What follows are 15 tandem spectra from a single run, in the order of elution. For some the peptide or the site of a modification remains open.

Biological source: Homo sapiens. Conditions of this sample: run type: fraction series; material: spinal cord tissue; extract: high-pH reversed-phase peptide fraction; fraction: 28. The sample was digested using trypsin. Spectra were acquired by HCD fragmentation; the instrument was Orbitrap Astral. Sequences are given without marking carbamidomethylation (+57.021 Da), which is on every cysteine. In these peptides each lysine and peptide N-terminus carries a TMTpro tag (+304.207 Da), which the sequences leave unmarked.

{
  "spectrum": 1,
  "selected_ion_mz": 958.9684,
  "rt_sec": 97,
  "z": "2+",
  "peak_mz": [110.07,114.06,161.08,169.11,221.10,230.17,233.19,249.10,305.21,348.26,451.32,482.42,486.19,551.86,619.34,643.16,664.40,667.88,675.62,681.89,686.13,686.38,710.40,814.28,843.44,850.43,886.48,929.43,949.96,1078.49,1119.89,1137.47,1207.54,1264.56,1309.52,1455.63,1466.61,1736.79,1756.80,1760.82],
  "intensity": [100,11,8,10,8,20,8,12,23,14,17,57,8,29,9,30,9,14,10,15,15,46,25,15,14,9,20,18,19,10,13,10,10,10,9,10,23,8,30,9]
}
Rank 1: AGGEGGSEEEGSDK
Confidence: probable
Alternatives: none
Matched peaks:
- y4, 710.40
- b13, 1466.61
- tag ion, 305.21
- parent-18(2+), 949.96
- y1, 451.32
- a1, 348.26
- b11, 1264.56
- b10, 1207.54
- b9, 1078.49
- b4, 619.34

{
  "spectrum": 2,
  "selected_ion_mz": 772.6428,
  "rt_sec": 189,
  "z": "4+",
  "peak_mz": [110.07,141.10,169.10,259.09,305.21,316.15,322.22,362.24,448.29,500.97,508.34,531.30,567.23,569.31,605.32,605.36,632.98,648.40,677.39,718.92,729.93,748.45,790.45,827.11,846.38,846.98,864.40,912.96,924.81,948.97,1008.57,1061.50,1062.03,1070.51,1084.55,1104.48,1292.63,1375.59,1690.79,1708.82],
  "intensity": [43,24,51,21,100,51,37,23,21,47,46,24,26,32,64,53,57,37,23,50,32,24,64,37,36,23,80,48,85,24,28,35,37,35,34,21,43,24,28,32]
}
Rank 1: GAGDGSDEEVDGKADGAEAKPAE
Confidence: probable
Alternatives: none
Matched peaks:
- tag ion, 305.21
- b20(3+), 924.81
- b7, 864.40
- b4, 605.32
- DGK internal, 605.36
- y3, 316.15
- b7-18, 846.38
- b17(2+), 1070.51
- b17-18(2+), 1061.50
- y4, 748.45
- b12-18, 1375.59
- b14(2+), 948.97
- b1, 362.24
- b9-18, 1104.48

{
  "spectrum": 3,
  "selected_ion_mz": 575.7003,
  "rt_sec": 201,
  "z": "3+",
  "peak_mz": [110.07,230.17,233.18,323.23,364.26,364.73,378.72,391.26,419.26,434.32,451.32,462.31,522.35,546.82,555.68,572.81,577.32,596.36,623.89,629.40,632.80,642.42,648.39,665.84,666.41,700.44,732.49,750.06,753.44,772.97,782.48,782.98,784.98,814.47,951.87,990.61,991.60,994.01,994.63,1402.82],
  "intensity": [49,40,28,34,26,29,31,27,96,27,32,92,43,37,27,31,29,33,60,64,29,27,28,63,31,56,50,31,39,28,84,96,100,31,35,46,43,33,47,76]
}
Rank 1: RVVLVTSGGTK
Confidence: probable
Alternatives: none
Matched peaks:
- y10-18(2+), 623.89
- y5, 753.44
- y1, 451.32
- y4, 666.41
- y4-18, 648.39
- b3-17, 642.42

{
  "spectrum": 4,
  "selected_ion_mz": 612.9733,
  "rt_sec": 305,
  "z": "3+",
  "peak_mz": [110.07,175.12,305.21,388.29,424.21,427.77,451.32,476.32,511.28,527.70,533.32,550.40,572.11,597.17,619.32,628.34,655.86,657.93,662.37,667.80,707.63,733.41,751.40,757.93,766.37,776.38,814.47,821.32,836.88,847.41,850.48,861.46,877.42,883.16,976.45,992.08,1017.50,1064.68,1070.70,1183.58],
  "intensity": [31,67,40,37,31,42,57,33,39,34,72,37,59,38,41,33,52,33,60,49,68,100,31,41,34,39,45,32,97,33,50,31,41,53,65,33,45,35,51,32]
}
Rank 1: LDEAQEAECQALR
Confidence: confident
Alternatives: none
Matched peaks:
- b4, 733.41
- b2, 533.32
- y1, 175.12
- y8, 976.45
- b3, 662.37
- tag ion, 305.21
- y6, 776.38
- y7, 847.41
- b5, 861.46
- y7(2+), 424.21

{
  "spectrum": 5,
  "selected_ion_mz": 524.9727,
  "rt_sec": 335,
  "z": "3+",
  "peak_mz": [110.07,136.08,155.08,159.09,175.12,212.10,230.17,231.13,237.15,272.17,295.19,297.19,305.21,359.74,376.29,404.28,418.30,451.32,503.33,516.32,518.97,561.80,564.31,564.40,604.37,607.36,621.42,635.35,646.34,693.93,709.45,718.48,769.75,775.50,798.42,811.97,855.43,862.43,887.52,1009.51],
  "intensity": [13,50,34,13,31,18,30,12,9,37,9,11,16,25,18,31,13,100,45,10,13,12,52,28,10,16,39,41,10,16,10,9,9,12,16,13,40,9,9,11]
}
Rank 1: VCAYGPGLK
Confidence: confident
Alternatives: none
Matched peaks:
- y1, 451.32
- b2, 564.31
- Imm-Y, 136.08
- b3, 635.35
- b5, 855.43
- y3, 621.42
- GP internal, 155.08
- b1, 404.28
- y2, 564.40
- y4(2+), 359.74
- GPG internal, 212.10
- a1, 376.29
- tag ion, 305.21
- b4, 798.42
- a3, 607.36
- parent-18(3+), 518.97
- y5, 775.50
- b7, 1009.51
- y4, 718.48

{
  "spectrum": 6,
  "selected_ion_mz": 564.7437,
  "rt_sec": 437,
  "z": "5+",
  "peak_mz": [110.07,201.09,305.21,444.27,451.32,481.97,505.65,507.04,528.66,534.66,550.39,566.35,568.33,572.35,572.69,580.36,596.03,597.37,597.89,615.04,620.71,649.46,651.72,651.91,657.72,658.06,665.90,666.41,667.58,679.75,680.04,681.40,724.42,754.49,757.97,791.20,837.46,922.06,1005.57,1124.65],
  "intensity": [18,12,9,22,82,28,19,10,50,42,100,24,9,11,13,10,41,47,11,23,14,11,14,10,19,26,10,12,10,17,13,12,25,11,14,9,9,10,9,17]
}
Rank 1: KGNTALHIASLAGQAEVVK
Confidence: confident
Alternatives: none
Matched peaks:
- y2, 550.39
- y1, 451.32
- b6(2+), 597.37
- b10(3+), 534.66
- b12(3+), 596.03
- b8(3+), 481.97
- b14(3+) 13C, 658.06
- b16(3+), 724.42
- b13(3+), 615.04
- b7(3+), 444.27
- b9(3+), 505.65
- b14(3+), 657.72
- Imm-H, 110.07
- b9(2+), 757.97
- b11(3+) 13C, 572.69
- AE internal, 201.09
- b15(3+), 681.40
- b7(2+) 13C, 666.41
- y3, 649.46
- b11(3+), 572.35
- b13(2+), 922.06
- b7(2+), 665.90
- tag ion, 305.21

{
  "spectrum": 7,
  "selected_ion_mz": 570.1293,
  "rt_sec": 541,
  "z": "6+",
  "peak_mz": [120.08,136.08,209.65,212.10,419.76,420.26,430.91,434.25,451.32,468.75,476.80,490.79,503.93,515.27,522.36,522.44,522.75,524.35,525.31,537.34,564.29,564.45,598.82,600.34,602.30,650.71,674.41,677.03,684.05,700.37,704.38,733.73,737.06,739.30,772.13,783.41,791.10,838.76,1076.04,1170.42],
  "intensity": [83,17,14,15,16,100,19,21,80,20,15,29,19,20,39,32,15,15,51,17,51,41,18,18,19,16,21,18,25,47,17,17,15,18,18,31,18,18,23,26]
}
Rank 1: HTGPGILSM[Oxidation]ANAGPNTNGSQFFICTAK
Confidence: possible
Alternatives: none
Matched peaks:
- Imm-F, 120.08
- y1, 451.32
- b2-18, 525.31
- b11(2+), 700.37
- y2, 522.36
- b7(2+), 490.79
- b6(2+), 434.25
- b9-18(2+), 598.82
- b3, 600.34
- GPG internal, 212.10

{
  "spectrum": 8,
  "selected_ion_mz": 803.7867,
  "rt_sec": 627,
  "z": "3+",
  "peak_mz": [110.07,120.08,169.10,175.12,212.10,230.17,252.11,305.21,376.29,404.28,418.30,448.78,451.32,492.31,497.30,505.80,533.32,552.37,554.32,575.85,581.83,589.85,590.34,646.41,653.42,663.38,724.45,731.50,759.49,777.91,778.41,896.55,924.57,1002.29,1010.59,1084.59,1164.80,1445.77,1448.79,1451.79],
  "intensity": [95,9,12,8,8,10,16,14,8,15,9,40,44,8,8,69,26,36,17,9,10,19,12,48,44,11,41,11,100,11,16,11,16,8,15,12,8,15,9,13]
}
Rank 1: VELLHNPAFCSLATTK
Confidence: confident
Alternatives: none
Matched peaks:
- b4, 759.49
- Imm-H, 110.07
- b6(2+), 505.80
- b3, 646.41
- y3, 653.42
- y1, 451.32
- y4, 724.45
- b5(2+), 448.78
- y2, 552.37
- b2, 533.32
- b8(2+), 589.85
- b7(2+), 554.32
- b11-18(2+) 13C, 778.41
- HN internal, 252.11
- y6, 924.57
- b6, 1010.59
- b1, 404.28
- tag ion, 305.21
- y7, 1084.59
- b5, 896.55
- b9(2+), 663.38
- a4, 731.50
- b11-18(2+), 777.91
- Imm-F, 120.08
- NP internal, 212.10
- a1, 376.29

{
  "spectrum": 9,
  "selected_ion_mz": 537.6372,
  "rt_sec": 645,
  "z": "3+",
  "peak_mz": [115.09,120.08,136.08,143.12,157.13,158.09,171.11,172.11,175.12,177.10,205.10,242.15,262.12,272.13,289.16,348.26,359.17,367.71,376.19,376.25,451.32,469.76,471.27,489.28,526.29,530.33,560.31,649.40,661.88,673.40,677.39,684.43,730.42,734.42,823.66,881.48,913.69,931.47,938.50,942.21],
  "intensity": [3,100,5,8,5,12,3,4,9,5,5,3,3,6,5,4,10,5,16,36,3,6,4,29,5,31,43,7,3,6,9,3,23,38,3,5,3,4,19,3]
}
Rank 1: APGFGFGIAISGGR
Confidence: confident
Alternatives: none
Matched peaks:
- Imm-F, 120.08
- y6, 560.31
- b5, 734.42
- b1, 376.25
- b3, 530.33
- y5, 489.28
- y8, 730.42
- b7, 938.50
- y4, 376.19
- y1-17, 158.09
- y4-17, 359.17
- y1, 175.12
- b4, 677.39
- GI-28 internal, 143.12
- a4, 649.40
- y3-17, 272.13
- y7, 673.40
- GF-28 internal, 177.10
- b6, 881.48
- y3, 289.16
- GF internal, 205.10
- y5-18, 471.27
- a1, 348.26
- GIA internal, 242.15
- GFG internal, 262.12
- GI internal, 171.11

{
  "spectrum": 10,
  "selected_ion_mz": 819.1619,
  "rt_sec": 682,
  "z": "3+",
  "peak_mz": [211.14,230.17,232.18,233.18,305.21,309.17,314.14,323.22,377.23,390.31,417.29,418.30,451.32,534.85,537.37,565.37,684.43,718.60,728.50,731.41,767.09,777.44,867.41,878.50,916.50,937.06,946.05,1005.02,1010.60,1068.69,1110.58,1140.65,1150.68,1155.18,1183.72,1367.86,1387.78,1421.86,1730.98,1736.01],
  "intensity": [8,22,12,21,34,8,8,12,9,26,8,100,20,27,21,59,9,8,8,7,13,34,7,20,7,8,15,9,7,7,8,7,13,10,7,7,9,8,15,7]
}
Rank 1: LFPDTPLALDANKK
Confidence: confident
Alternatives: none
Matched peaks:
- b1, 418.30
- b2, 565.37
- tag ion, 305.21
- b4, 777.44
- y4(2+), 534.85
- a1, 390.31
- a2, 537.37
- y1, 451.32
- b5, 878.50
- y12(2+), 946.05
- b10, 1387.78
- y7(2+), 684.43
- PL internal, 211.14
- PDT internal, 314.14
- y12-18(2+), 937.06
- y4, 1068.69
- y5, 1183.72
- y7, 1367.86
- y13-18(2+), 1010.60

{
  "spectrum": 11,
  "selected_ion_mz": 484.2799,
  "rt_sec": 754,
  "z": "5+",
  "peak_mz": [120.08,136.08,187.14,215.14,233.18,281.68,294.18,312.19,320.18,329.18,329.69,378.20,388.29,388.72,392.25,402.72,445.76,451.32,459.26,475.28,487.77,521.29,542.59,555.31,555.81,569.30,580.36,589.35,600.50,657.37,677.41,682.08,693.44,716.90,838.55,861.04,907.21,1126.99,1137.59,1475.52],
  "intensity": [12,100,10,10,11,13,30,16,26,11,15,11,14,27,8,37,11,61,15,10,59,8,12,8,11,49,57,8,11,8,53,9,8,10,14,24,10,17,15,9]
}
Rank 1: HSQFIGYPITLYLEK
Confidence: possible
Alternatives: HSQFLGYPITLYLEK, possible
The I/L forms fit the peaks equally well.
Matched peaks for the leading candidate:
- Imm-Y, 136.08
- y1, 451.32
- b6(2+), 487.77
- y2, 580.36
- b7(2+), 569.30
- b4(2+), 402.72
- PIT-18 internal, 294.18
- b3-18(2+), 320.18
- PIT internal, 312.19
- b7, 1137.59
- b5(2+), 459.26
- y2-18(2+), 281.68
- Imm-F, 120.08
- TLY internal, 378.20
- b3(2+), 329.18
- IT internal, 215.14
- IT-28 internal, 187.14
- b3, 657.37
- y3, 693.44

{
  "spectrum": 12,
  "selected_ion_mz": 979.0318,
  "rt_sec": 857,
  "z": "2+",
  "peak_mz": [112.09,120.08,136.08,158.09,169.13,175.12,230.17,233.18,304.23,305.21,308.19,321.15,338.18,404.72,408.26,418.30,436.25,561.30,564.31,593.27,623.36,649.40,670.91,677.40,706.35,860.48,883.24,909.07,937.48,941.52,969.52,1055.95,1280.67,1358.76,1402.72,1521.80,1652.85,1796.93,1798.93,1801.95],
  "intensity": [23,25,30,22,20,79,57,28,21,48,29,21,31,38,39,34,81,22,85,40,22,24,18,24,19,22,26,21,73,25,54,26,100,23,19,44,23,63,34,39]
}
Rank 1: MQLMELAILNGTYR
Confidence: probable
Alternatives: none
Matched peaks:
- y11, 1280.67
- b2, 564.31
- b1, 436.25
- y1, 175.12
- b5, 937.48
- tag ion, 305.21
- y13, 1521.80
- y5-17, 593.27
- a1, 408.26
- y2, 338.18
- Imm-Y, 136.08
- b3, 677.40
- a3, 649.40
- Imm-R-17, 112.09
- y1-17, 158.09
- y2-17, 321.15
- y6-17, 706.35

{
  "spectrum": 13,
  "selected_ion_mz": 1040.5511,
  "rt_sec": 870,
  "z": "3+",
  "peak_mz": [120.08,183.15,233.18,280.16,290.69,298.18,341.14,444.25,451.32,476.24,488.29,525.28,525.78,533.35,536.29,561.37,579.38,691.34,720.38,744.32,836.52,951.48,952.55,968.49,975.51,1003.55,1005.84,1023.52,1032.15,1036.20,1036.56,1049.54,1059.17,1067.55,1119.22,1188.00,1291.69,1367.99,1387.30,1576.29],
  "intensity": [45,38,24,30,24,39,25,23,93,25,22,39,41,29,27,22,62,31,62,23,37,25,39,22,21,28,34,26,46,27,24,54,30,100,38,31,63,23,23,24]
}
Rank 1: GIGMGM[Oxidation]TVPISFAVFPNEDGSLQK
Confidence: possible
Alternatives: GIGM[Oxidation]GMTVPISFAVFPNEDGSLQK, possible
Localization is not certain.
Matched peaks for the leading candidate:
- b8, 1067.55
- y1, 451.32
- y9, 1291.69
- y2, 579.38
- b8-18, 1049.54
- Imm-F, 120.08
- TVP internal, 298.18
- y5, 836.52
- TVP-18 internal, 280.16
- PNE internal, 341.14
- b7, 968.49
- y2-18, 561.37

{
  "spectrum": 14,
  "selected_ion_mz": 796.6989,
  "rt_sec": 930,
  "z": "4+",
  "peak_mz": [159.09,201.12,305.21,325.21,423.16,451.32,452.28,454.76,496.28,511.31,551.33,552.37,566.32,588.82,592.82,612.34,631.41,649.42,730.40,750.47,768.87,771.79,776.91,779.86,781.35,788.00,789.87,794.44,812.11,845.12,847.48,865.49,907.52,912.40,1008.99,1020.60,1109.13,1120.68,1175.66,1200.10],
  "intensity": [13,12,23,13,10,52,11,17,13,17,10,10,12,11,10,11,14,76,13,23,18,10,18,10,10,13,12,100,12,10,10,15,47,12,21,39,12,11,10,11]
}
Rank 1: FGGIDILVNNASAISLTNTLDTPTK
Confidence: probable
Alternatives: none
Matched peaks:
- b5, 794.44
- y3, 649.42
- y1, 451.32
- b6, 907.52
- b7, 1020.60
- y4, 750.47
- tag ion, 305.21
- y5, 865.49
- y3-18, 631.41
- y3(2+), 325.21
- IS internal, 201.12
- b3, 566.32
- b1, 452.28
- y8-17(2+), 588.82
- y5-18, 847.48
- y2, 552.37
- y8-18, 1175.66

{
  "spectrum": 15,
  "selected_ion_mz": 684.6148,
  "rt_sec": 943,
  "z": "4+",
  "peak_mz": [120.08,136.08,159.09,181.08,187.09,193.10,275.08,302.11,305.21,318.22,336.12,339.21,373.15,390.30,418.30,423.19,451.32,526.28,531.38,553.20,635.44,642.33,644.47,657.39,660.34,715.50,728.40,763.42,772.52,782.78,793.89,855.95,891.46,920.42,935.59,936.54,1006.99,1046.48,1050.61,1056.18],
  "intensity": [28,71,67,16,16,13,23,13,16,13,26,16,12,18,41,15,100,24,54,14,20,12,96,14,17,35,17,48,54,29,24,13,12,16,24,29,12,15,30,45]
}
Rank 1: LLLAGYDDFNCNVWDALK
Confidence: confident
Alternatives: none
Matched peaks:
- y1, 451.32
- b3, 644.47
- Imm-Y, 136.08
- Imm-W, 159.09
- b5, 772.52
- b2, 531.38
- b1, 418.30
- b4, 715.50
- b7, 1050.61
- y5, 936.54
- Imm-F, 120.08
- GYD internal, 336.12
- b6, 935.59
- NC internal, 275.08
- y3, 635.44
- a1, 390.30
- tag ion, 305.21
- y15(2+), 1046.48
- y3(2+), 318.22
- WD internal, 302.11
- WDA internal, 373.15